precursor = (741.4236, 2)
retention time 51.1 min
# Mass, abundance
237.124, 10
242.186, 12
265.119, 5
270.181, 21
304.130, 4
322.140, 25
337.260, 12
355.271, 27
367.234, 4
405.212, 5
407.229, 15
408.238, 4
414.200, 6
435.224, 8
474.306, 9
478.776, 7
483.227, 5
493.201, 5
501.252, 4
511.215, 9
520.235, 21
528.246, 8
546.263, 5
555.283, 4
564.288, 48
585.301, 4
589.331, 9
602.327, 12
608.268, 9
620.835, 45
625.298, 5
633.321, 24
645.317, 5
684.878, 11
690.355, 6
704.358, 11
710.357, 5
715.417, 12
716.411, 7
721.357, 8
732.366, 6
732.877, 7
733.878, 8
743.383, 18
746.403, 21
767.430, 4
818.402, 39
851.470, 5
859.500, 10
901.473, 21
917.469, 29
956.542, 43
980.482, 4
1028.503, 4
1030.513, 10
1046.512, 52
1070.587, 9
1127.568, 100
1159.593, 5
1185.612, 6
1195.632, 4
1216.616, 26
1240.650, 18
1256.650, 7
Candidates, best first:
1) IKLPEGELGQEIR: 0.70
2) LKLPEGELGQEIR: 0.30
Matched peaks under the best match:
b2	242.186
b3-H2O	337.260
b3	355.271
y10-H2O++	555.283
y10++	564.288
y5-NH3	585.301
y5	602.327
y11++	620.835
y12++	684.878
y6	715.417
b7	767.430
y8	901.473
y9	1030.513
y10	1127.568
y11	1240.650

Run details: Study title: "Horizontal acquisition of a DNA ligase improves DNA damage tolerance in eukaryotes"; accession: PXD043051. Sample source (organism): Adineta vaga. Recorded for this sample: material: whole animal soluble protein extract. The digestion used trypsin. Measurements were performed with timsTOF Pro as the instrument.